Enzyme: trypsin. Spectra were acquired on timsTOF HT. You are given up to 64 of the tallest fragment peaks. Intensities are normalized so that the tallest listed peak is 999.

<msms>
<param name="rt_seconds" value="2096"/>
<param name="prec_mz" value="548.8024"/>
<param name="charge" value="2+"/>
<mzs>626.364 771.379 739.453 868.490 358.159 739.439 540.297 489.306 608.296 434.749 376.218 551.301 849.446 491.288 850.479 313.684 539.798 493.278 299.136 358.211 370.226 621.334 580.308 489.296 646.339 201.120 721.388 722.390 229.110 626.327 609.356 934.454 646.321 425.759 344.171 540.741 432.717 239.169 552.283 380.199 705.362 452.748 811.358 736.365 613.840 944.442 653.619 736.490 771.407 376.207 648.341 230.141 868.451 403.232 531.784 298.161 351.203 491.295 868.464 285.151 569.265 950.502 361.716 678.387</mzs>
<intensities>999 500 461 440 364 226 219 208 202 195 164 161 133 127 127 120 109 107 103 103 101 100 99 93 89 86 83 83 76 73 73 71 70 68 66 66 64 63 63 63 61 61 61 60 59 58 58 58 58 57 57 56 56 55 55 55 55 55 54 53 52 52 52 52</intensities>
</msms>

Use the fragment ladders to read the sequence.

The precursor's neutral mass is 1095.590 Da, given m/z 548.8024 and charge 2+.

y ions, from the C-terminus, starting at water plus a proton (19.018):
y(n) 376.218: +357.200 = an unassigned stretch
y(n) 489.306: +113.088 = L/I
y(n) 626.364: +137.058 = H
y(n) 739.453: +113.089 = L/I
y(n) 868.490: +129.037 = E
Last y -> MH+ (whole peptide): 228.11 = possibly D + L/I, or E + V, or M + P

In the b series, reading runs from the N-terminus and begins at a proton (1.007):
b(n) 358.159: +357.152 = an unassigned stretch
b(n) 608.296: +250.137 = possibly H + L/I
b(n) 721.388: +113.092 = L/I
b(n) 849.446: +128.058 = Q
b(n) 950.502: +101.056 = T
MH+ less water exceeds the last b ion by 128.08, corresponding to K

These singly charged ions give only part of the sequence: [gap 228.11]ELHLQTK. Leu and Ile weigh the same, so both are written L.

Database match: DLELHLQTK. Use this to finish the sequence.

DL weighs 228.111, for the gap of 228.11.
Its calculated mass is 1095.592 Da, and the precursor gives 1095.590.

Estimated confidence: 99%
Interpreted peaks:
y(5)+	626.364
y(6)+	739.453
y(7)+	868.490
b(3)+	358.159
p-NH3++	540.297
y(4)+	489.306
b(5)+	608.296
y(7)++	434.749
y(3)+	376.218
b(7)+	849.446
y(8)++	491.288
y(7)-H2O+	850.479
y(5)++	313.684
p-H2O++	539.798
internal LELH	493.278
y(3)-H2O+	358.211
y(6)++	370.226
a(5)+	580.308
a(2)+	201.120
b(6)+	721.388
b(8)+	950.502
y(6)-NH3++	361.716